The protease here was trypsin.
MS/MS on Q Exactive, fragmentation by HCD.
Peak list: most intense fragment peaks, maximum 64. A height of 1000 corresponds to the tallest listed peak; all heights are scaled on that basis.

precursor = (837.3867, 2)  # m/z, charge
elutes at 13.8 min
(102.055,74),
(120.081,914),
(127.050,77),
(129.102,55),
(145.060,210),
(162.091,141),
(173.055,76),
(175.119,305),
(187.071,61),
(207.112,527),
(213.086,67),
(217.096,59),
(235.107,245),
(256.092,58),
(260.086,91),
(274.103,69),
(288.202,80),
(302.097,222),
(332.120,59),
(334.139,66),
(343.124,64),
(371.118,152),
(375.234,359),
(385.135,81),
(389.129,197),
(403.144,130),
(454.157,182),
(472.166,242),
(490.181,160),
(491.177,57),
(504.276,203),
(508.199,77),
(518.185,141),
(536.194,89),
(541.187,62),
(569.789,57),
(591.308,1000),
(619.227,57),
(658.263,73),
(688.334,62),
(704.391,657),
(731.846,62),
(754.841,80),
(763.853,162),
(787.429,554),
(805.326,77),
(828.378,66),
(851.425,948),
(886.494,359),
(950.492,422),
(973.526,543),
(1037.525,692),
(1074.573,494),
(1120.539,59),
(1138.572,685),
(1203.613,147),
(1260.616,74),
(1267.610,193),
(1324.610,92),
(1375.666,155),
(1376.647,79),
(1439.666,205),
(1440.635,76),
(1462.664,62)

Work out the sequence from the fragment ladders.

The precursor at m/z 837.3867 with charge 2+ has a neutral mass of 1672.759 Da.

y series read C-terminus first; origin at water plus a proton (19.018):
y1 175.119: +156.101 = R
y2 288.202: +113.083 = L/I
y3 375.234: +87.032 = S
y4 504.276: +129.042 = E
y5 591.308: +87.032 = S
y6 704.391: +113.083 = L/I
y7 851.425: +147.034 = M(+15.99)
y8 950.492: +99.067 = V
y9 1037.525: +87.033 = S
y10 1138.572: +101.047 = T
y11 1267.610: +129.038 = E
y13 1439.666: +172.056 = tentatively D + G, order unknown
From the final y ion to the whole peptide (MH+): 234.10 = tentatively A + Y, or F + S, or H + P, order unknown

b ladder, read from the N-terminal end, beginning with a proton (1.007):
b2 235.107: +234.100 = tentatively A + Y, or F + S, or H + P, order unknown
b? 536.194: +301.087 = tentatively D + W, order unknown

These singly charged ions give only part of the sequence: [234.100][172.056]ETSVM(ox)LSESLR. L = Leu or Ile.

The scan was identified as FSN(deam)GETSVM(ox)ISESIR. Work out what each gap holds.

FS weighs 234.100, for the gap of 234.100.
N(deam)G weighs 172.048, for the gap of 172.056.
Total: 1672.761 Da calculated, 1672.759 Da from the precursor.

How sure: 0.99
Fragment matches: y1 = 175.119, y2 = 288.202, y3 = 375.234, y4 = 504.276, y5 = 591.308, y6 = 704.391, y7 = 851.425, y8 = 950.492, y9 = 1037.525, y10 = 1138.572, y10²⁺ = 569.789, y11 = 1267.610, y13 = 1439.666, y14²⁺ = 763.853, b2 = 235.107, b5 = 536.194, y7-CH4SO = 787.429, y8-CH4SO = 886.494, y9-CH4SO = 973.526, y10-CH4SO = 1074.573, y11-CH4SO = 1203.613, y13-CH4SO = 1375.666, y14-H2O²⁺ = 754.841, b2-H2O = 217.096, b3-H2O = 332.120, b5-H2O = 518.185, b8-H2O = 805.326, a2 = 207.112, a5 = 508.199, prec-H2O²⁺ = 828.378, internal N(deam)G-CO = 145.060, internal N(deam)G = 173.055, internal GE = 187.071, internal SN(deam)G = 260.086, internal N(deam)GE = 302.097, internal SN(deam)GE = 389.129, internal N(deam)GET = 403.144, Imm-E = 102.055, Imm-F = 120.081